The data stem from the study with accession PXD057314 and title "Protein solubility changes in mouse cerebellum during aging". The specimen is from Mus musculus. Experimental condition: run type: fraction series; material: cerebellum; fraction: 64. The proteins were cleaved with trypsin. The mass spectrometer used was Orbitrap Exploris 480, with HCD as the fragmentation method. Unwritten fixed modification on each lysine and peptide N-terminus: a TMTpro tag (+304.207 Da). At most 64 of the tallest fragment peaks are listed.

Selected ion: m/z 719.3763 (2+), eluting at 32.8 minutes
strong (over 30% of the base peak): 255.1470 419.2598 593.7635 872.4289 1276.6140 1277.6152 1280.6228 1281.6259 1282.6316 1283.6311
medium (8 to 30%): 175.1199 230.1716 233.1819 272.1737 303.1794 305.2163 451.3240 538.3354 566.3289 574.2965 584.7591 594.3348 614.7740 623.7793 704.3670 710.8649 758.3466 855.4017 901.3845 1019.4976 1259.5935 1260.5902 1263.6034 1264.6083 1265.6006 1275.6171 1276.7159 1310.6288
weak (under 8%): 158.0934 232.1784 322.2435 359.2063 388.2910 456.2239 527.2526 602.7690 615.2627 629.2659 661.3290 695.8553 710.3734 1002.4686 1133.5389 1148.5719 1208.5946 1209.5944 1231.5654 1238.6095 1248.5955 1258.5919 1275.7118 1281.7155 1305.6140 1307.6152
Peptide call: NFPNSTNSPR
P(correct): 99%
Other candidates: none close
PTMs: only the fixed ones; Formula: C55[13C]7H97N17[15N]2O20; Bonds covered: 7 of 9; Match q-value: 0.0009; Source protein: E3 ubiquitin-protein ligase XIAP (Xiap, Q60989); Protein positions: 248-257; Taxon: Mus musculus
Ion assignments: 419.2598: b1, 872.4289: y8, 255.1470: y2-NH3, 566.3289: b2, 272.1737: y2, 175.1199: y1, 538.3354: a2, 305.2163: intact tag, 710.8649: parent-NH3²⁺, 1019.4976: y9, 855.4017: y8-NH3, 758.3466: y7-NH3, 574.2965: y5, 456.2239: y4-NH3, 158.0934: y1-NH3, 359.2063: y3, 1148.5719: b8-H2O, 661.3290: y6, 1002.4686: y9-NH3, 710.3734: parent-H2O²⁺